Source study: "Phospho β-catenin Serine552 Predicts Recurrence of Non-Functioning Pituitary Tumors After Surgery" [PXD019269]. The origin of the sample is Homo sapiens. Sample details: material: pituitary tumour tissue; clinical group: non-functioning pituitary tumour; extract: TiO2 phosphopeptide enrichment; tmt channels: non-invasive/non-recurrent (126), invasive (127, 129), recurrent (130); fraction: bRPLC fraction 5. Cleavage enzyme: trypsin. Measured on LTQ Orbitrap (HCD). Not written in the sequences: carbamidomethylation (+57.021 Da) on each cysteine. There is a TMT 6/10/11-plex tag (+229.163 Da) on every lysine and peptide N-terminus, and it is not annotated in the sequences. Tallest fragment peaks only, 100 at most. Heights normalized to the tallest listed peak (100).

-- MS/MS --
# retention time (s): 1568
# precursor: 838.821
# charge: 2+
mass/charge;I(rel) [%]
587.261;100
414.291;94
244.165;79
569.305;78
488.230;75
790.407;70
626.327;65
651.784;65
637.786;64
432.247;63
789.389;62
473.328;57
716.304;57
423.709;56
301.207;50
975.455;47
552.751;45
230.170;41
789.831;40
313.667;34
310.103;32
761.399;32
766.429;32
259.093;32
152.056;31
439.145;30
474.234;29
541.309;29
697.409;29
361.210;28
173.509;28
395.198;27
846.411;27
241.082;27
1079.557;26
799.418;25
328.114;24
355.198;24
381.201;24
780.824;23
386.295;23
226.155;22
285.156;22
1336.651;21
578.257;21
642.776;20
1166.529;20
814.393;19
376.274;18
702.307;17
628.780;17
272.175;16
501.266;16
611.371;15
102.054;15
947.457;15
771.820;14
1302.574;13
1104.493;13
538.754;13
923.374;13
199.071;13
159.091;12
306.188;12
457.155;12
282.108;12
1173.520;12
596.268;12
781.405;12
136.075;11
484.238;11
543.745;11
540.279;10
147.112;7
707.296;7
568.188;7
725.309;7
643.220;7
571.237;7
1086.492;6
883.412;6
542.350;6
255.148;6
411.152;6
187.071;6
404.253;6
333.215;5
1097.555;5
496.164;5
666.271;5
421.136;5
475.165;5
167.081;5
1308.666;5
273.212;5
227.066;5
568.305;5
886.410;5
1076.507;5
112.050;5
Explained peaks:
102.054  imm. E
136.075  imm. Y
230.170  intact tag
259.093  y2-H2O
333.215  a1
361.210  b1
404.253  a2
423.709  b6^2
432.247  b2
475.165  y4-H3PO4
488.230  b7^2
541.309  a3
543.745  b8-H2O^2
552.751  b8^2
569.305  b3
587.261  b9-H3PO4^2
626.327  b4
651.784  b10-H3PO4^2
716.304  b11-H3PO4^2
761.399  a5
789.389  b5
789.831  precursor-H3PO4^2
846.411  b6
947.457  a7
975.455  b7
1076.507  a8
1086.492  b8-H2O
1104.493  b8
1173.520  b9-H3PO4
Sequence: MAHGYGEES(ph)EEE, very high
Modified residues: phosphorylation on S9; Calculated mass: 1675.6276 Da; Intensity explained: 42%; Bonds covered: 8 of 11; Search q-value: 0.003; Protein: Secretogranin-1 (CHGB, P05060); Residues: 397-408; Taxon: Homo sapiens; Order taken from the database: S9-E12